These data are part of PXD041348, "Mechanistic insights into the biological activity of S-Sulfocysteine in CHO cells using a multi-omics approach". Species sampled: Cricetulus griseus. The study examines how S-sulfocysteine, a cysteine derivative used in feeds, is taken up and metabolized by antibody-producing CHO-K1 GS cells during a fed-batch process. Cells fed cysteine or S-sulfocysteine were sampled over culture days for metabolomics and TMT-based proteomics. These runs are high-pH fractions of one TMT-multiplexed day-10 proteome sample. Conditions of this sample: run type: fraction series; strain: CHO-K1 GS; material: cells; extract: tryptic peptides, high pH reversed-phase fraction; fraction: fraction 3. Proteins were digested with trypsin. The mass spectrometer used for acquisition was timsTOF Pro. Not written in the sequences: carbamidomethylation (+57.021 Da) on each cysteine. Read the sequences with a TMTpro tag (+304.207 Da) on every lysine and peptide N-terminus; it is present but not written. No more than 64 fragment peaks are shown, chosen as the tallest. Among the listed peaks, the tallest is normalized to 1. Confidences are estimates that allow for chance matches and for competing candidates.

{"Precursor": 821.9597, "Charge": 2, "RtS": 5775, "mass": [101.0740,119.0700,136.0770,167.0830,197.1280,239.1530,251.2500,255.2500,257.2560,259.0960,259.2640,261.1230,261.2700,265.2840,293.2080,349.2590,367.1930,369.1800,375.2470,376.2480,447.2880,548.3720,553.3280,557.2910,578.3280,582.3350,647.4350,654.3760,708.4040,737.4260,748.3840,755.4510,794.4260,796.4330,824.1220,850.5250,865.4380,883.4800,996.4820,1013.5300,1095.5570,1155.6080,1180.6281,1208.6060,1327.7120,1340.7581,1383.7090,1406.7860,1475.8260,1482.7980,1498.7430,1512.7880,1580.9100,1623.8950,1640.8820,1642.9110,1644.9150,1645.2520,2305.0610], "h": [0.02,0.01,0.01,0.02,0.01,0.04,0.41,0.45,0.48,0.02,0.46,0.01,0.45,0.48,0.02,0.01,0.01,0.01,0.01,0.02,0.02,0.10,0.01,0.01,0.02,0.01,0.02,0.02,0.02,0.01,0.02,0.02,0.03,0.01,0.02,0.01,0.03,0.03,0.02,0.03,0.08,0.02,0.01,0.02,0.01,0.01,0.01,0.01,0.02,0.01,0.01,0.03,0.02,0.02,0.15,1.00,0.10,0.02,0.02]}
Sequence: AAMTDAMVPK
ID confidence: very likely
Theoretical neutral mass: 1641.9079 Da
Intensity explained: 26%
Bonds covered: 6 of 9
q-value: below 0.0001
Order not shown by the fragments: T4-A6, P9-K10
Marked peaks:
548.3720 y2
647.4350 y3
376.2480 b1
447.2880 b2
578.3280 b3
865.4380 b6
996.4820 b7
1095.5570 b8
1642.9110 prec